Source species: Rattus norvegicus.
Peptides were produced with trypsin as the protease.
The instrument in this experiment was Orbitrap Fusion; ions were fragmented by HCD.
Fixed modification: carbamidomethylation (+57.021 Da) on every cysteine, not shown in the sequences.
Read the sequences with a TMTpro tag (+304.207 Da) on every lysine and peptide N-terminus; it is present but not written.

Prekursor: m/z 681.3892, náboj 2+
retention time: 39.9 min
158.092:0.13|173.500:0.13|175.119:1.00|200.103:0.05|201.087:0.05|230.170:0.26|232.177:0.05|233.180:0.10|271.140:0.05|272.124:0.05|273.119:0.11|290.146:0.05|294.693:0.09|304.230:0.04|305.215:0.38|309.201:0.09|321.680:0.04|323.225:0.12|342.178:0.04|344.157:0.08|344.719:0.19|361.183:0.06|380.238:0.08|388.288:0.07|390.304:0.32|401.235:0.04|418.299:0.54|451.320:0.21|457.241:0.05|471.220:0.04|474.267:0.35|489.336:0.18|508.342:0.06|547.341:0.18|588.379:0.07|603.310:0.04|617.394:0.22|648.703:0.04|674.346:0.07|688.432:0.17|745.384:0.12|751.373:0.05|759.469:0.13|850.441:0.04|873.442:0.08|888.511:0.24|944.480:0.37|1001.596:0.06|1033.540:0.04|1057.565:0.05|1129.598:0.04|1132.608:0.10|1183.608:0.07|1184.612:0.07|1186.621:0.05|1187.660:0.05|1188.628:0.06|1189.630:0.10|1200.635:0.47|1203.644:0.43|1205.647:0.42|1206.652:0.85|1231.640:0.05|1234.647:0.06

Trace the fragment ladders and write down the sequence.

Precursor record: m/z 681.3892 | charge 2+ | neutral mass 1360.764 Da.

Here is the y series, read from the C-terminus and starting from water plus a proton (19.018):
y1 175.119: +156.101 = R
y2 290.146: +115.027 = D
y3 361.183: +71.037 = A
y4 474.267: +113.084 = L/I
y5 603.310: +129.043 = E
y6 674.346: +71.036 = A
y7 745.384: +71.038 = A
y8 873.442: +128.058 = Q
y9 944.480: +71.038 = A
Last y -> MH+ (whole peptide): 417.29 = L/I with the terminal +304.21

Reading from the N-terminal end, the b series starts at a proton (1.007):
b1 418.299: +417.292 = L/I with the terminal +304.21
b2 489.336: +71.037 = A
b3 617.394: +128.058 = Q
b4 688.432: +71.038 = A
b5 759.469: +71.037 = A
b6 888.511: +129.042 = E
b7 1001.596: +113.085 = L/I
b(n) 1187.660: +186.064 = tentatively W, or A + D, or E + G, order unknown
Step from the last b ion to MH+ less water: 156.10 = R

Peptide matched to the spectrum: IAQAAELADR, computed mass 1360.764 Da. Telling L from I takes more than these masses.

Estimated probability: 99%
Peak assignments: 158.092: y(1)-NH3, 175.119: y(1), 200.103: internal AQ, 201.087: internal AE, 271.140: internal AQA, 272.124: internal AAE, 273.119: y(2)-NH3, 290.146: y(2), 305.215: tag ion, 342.178: internal AQAA, 344.157: y(3)-NH3, 361.183: y(3), 390.304: a(1), 418.299: b(1), 457.241: y(4)-NH3, 474.267: y(4), 489.336: b(2), 603.310: y(5), 617.394: b(3), 674.346: y(6), 688.432: b(4), 745.384: y(7), 759.469: b(5), 873.442: y(8), 888.511: b(6), 944.480: y(9), 1001.596: b(7), 1187.660: b(9)